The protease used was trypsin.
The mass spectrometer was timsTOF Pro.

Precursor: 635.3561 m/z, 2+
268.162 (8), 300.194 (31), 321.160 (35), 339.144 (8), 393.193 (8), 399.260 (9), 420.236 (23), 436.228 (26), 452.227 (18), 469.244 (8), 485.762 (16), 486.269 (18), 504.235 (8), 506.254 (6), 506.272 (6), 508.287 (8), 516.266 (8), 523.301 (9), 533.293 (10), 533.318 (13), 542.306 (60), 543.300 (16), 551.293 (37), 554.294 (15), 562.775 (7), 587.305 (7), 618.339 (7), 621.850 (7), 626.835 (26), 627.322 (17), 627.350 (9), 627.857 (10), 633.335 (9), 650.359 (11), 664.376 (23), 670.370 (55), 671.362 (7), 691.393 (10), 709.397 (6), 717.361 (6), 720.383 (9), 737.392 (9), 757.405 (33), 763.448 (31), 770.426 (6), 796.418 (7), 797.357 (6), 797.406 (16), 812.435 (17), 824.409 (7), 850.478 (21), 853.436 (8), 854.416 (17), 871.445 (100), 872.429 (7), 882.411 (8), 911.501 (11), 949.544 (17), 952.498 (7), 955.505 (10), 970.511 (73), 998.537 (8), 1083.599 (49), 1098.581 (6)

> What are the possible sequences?
SVLVNSHLVC(pam)K - 0.99

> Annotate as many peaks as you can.
300.19  b3+
321.16  y2+
339.14  internal-NSH
399.26  b4+
420.24  y3+
436.23  y7++
452.23  internal-NSHL
485.76  y8++
533.29  y9-H2O++
533.32  y4+
542.31  y9++
626.84  parent-NH3++
670.37  y5+
709.40  a7+
737.39  b7+
757.41  y6+
850.48  b8+
853.44  y7-H2O+
854.42  y7-NH3+
871.45  y7+
949.54  b9+
952.50  y8-H2O+
970.51  y8+
1083.60  y9+